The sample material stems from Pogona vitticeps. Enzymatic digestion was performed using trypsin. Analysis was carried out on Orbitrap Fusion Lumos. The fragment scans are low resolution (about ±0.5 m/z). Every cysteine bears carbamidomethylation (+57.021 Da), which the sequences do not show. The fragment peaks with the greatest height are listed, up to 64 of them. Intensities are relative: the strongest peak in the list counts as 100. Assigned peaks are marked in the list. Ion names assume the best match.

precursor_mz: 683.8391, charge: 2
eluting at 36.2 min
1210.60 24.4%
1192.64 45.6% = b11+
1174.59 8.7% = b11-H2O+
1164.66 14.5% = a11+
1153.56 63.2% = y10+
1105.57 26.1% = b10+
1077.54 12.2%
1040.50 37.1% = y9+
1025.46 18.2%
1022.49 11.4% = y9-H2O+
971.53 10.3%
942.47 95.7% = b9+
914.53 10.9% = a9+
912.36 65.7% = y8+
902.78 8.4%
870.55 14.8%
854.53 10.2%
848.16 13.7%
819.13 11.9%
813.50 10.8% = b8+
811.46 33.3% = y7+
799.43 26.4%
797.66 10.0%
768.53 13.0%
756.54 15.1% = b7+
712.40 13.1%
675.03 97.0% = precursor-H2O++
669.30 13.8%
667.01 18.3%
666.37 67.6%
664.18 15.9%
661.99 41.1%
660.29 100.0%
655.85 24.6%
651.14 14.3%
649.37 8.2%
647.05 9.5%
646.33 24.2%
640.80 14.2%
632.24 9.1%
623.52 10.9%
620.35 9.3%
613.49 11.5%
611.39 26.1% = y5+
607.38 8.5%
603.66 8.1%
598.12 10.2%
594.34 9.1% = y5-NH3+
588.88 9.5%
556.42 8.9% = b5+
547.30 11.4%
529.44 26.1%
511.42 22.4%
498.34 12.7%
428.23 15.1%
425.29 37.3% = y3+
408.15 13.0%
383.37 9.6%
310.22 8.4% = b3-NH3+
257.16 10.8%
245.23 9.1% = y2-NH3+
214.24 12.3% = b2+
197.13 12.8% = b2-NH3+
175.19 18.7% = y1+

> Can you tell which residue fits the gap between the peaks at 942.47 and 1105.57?
Measured gap 163.10 versus residue mass 163.06: a match to tyrosine (Y).

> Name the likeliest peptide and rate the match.
GRLQTEAGEYSR
Assignment confidence: secure, 99%

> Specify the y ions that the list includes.
y1, y3, y5, y7, y8, y9 and y10.

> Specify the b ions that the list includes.
b2, b5, b7, b8, b9, b10 and b11.

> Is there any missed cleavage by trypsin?
1 left uncut: after R2.

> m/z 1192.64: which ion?
m/z 1192.64 is assigned as b11+, that is, the first 11 residues (GRLQTEAGEYS), charge 1+.